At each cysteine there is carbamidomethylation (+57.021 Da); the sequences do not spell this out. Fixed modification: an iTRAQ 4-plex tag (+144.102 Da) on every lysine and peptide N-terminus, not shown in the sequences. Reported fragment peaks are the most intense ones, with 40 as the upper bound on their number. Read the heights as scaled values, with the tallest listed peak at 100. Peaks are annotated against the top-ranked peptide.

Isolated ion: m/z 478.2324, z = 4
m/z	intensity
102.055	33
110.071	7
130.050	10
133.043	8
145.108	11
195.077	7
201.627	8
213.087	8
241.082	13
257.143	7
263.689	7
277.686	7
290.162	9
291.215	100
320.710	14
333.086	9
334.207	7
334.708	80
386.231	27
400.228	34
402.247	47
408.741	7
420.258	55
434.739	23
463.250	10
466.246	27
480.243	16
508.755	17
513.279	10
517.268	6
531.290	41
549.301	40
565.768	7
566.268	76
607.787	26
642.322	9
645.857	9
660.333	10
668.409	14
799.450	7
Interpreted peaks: 102.055 [Imm-E], 110.071 [Imm-H], 133.043 [Imm-C(cam)], 145.108 [cleaved tag], 201.627 [y(2)-H2O²⁺], 277.686 [b(2)²⁺], 291.215 [y(1)], 333.086 [internal-CGD], 334.708 [b(3)²⁺], 400.228 [b(4)²⁺], 402.247 [y(2)-H2O], 420.258 [y(2)], 480.243 [b(5)²⁺], 508.755 [b(6)²⁺], 531.290 [y(3)-H2O], 549.301 [y(3)], 566.268 [b(7)²⁺], 607.787 [b(8)-H2O²⁺], 660.333 [y(4)-H2O], 668.409 [b(3)], 799.450 [b(4)]
Proposed peptide: KHNMCGDTEEEK, probability 99%
Chemical formula: C69[13C]9H128N21[15N]3O27S2
Calculated mass: 1908.9035 Da
Precursor mass error: -1.6 ppm
Bonds covered: 9 of 11

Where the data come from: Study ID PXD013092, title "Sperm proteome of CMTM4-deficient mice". The sample derives from Mus musculus. Recorded for this sample: material: sperm; itraq mix: Cmtm4 knockout and wild type. The proteins underwent trypsin digestion. What were the spectra measured on? Q Exactive.